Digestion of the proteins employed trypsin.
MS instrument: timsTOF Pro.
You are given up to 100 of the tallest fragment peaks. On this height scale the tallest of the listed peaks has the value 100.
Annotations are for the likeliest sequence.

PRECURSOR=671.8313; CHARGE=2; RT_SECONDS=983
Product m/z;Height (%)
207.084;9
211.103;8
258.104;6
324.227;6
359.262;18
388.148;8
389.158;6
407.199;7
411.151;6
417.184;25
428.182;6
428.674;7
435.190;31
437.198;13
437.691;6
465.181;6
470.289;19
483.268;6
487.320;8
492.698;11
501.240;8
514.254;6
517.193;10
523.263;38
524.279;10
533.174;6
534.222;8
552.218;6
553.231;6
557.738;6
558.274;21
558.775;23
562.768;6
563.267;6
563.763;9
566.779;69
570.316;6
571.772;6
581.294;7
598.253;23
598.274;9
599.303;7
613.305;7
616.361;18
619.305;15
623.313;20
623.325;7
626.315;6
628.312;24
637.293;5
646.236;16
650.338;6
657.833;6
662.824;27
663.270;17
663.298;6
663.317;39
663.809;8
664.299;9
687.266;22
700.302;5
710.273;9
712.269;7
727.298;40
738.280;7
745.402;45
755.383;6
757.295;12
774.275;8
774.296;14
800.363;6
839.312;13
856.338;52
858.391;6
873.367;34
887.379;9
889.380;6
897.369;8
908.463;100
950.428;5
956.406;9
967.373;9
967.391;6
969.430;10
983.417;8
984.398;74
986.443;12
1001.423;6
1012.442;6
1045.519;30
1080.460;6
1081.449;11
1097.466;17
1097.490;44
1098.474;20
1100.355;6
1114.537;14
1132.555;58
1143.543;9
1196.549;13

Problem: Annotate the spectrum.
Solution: 359.26 is y3 +LVK, 487.32 is y4 +Q, 616.36 is y5 +E, 745.40 is y6 +E, 908.46 is y7 +Y, 1045.52 is y8 +H, 523.26 is y8^2+, 1132.56 is y9 +S, 566.78 is y9^2+, 623.33 is y10^2+ +I, 211.10 is b2 +N(-nh3)I, 435.19 is b4 +SH, 598.25 is b5 +Y, 727.30 is b6 +E, 856.34 is b7 +E, 428.67 is b7^2+, 984.40 is b8 +Q, 492.70 is b8^2+, 1097.49 is b9 +L, 1196.55 is b10 +V, 470.29 is y4-NH3, 514.25 is y8-H2O^2+, 1114.54 is y9-H2O, 558.27 is y9-NH3^2+, 417.18 is b4-H2O, 710.27 is b6-NH3, 839.31 is b7-NH3, 967.37 is b8-NH3, 1080.46 is b9-NH3, 407.20 is a4, 956.41 is a8, 662.82 is precursor-H2O^2+, 663.32 is precursor-NH3^2+, 258.10 is EQ internal, 501.24 is ISHY internal, 558.78 is y9-NH3^2+ M+1

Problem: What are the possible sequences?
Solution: {"N(-nh3)ISHYEEQLVK": "90%"}

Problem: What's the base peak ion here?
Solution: The ion at m/z 908.463 is y7, corresponding to the last 7 residues (YEEQLVK), charge 1+.

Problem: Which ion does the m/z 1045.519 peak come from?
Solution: The ion at m/z 1045.519 is y8, corresponding to the last 8 residues (HYEEQLVK), charge 1+.

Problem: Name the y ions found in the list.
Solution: y3, y4, y5, y6, y7, y8, y9 and y10.

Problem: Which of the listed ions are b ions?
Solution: b2, b4, b5, b6, b7, b8, b9 and b10.